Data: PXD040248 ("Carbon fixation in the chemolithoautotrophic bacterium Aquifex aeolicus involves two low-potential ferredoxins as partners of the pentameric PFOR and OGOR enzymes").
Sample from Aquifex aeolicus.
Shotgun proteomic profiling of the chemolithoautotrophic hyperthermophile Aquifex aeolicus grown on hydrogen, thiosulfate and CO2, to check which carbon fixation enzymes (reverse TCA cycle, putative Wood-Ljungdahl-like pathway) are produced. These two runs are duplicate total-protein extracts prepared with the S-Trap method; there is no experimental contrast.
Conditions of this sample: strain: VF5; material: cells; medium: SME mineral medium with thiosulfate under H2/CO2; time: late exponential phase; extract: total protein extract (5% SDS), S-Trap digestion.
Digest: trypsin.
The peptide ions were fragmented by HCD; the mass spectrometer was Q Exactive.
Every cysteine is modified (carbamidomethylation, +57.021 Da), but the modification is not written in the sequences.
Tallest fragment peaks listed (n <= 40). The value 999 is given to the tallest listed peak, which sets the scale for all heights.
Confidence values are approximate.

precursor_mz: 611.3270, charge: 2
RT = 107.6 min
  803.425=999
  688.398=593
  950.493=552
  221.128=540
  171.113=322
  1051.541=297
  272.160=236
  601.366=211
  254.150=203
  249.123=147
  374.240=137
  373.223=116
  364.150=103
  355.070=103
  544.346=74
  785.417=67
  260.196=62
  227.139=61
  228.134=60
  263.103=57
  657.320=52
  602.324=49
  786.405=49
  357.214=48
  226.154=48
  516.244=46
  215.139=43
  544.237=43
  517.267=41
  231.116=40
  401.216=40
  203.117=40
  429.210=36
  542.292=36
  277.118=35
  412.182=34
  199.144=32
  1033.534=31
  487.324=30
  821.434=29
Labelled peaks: 171.113 (b2) | 215.139 (int. LT) | 221.128 (int. TF-CO) | 228.134 (int. LN) | 249.123 (int. TF) | 254.150 (b3-H2O) | 260.196 (y2) | 263.103 (int. FD) | 272.160 (b3) | 357.214 (y3-NH3) | 364.150 (int. TFD) | 374.240 (y3) | 401.216 (b4-H2O) | 487.324 (y4) | 516.244 (b5-H2O) | 517.267 (y10-H2O^2) | 544.346 (y5) | 601.366 (y6) | 602.324 (parent-H2O^2) | 688.398 (y7) | 785.417 (y8-H2O) | 786.405 (y8-NH3) | 803.425 (y8) | 950.493 (y9) | 1033.534 (y10-H2O) | 1051.541 (y10)
Best match: GLTFDSGGLNIK, probability 99%
PTMs: none
Formula: C54H88N14O18
Monoisotopic mass: 1220.6401 Da
Error: -0.5 ppm
Matched intensity: 88%
Bonds covered: 9 of 11
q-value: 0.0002
Precursor neutral mass: 1220.639 Da
Residues the ladder does not order: G1-L2, I11-K12